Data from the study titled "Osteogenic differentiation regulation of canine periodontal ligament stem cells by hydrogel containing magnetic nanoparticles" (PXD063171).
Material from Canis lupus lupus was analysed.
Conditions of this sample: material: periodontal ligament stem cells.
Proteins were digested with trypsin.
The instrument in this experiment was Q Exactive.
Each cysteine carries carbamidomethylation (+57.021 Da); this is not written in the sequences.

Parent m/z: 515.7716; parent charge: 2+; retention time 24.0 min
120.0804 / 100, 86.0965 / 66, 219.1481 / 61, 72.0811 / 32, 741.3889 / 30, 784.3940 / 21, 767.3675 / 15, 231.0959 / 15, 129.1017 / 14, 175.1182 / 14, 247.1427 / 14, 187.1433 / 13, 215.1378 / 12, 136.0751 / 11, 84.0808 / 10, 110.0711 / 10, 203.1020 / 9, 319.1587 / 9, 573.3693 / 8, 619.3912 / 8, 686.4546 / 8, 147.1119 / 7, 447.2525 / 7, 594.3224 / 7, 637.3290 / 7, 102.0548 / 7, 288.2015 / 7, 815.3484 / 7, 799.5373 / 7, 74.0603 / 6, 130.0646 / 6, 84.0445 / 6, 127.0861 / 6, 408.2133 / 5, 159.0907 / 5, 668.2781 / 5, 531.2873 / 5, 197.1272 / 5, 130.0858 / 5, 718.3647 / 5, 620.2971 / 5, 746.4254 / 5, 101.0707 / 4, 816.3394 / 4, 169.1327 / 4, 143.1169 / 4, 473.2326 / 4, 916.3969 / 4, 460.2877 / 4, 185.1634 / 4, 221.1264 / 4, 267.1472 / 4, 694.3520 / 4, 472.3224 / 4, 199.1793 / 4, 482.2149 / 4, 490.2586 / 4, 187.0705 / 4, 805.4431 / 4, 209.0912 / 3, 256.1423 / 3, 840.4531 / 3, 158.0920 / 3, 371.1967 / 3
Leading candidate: FVFFK[+43.0058]GDK (0.90)
Molecular formula: C51H71N11O12
Calculated mass: 1029.5284 Da
Intensity explained: 45%
Stretches of unproven order: F1-V2, G6-D7
Peak assignments: Imm-V (72.08); Imm-K-NH3 (84.08); Imm-F (120.08); y1-H2O (129.10); y1-NH3 (130.09); y1 (147.11); a2 (219.15); b2 (247.14); y3 (319.16); y4-NH3 (473.23); y4 (490.26); y5-NH3 (620.30); y5 (637.33); y6-NH3 (767.37); y6 (784.39)